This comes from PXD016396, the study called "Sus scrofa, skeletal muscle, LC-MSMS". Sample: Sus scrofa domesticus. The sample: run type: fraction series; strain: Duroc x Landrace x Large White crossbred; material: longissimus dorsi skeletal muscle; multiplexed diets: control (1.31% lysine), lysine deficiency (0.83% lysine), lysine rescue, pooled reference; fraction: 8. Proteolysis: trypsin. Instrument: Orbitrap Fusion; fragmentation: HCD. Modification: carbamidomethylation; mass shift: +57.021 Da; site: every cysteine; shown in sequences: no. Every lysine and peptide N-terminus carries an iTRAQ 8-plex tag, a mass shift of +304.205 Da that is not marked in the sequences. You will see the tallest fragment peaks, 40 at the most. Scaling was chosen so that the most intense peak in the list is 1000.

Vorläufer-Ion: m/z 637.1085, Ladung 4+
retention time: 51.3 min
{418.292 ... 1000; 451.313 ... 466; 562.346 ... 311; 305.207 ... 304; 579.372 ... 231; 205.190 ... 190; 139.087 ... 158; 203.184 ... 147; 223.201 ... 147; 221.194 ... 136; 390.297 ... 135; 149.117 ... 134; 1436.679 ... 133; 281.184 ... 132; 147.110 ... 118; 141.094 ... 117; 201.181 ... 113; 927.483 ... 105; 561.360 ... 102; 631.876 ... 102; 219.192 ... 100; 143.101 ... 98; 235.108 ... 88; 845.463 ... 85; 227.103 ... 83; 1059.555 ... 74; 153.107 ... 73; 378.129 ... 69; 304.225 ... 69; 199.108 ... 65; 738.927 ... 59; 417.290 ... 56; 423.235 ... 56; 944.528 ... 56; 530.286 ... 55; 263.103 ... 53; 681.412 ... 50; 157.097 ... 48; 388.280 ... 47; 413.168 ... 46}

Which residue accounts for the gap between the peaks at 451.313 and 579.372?
The interval measures 128.059 and matches glutamine (Q), residue mass 128.059.

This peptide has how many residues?
Residue count: 14.

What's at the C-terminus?
That is lysine (K).

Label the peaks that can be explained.
451.313 -> y1; 579.372 -> y2; 418.292 -> b1; 631.876 -> b6^2; 681.412 -> b7^2; 738.927 -> b8^2; 927.483 -> b11^2; 561.360 -> y2-H2O; 562.346 -> y2-NH3; 390.297 -> a1; 199.108 -> internal PE-CO; 227.103 -> internal PE; 235.108 -> internal DF-CO; 263.103 -> internal DF; 378.129 -> internal DFD; 845.463 -> internal PEGEK; 944.528 -> internal PEGEKV

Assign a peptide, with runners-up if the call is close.
  IPEGEKVDFDDIQK: 99%

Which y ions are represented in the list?
y1 and y2.

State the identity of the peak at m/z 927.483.
Assignment for m/z 927.483: b11^2, i.e. the first 11 residues (IPEGEKVDFDD), charge 2+.

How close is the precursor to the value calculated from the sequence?
By calculation the m/z is 637.1124, which means an error of -6.1 ppm.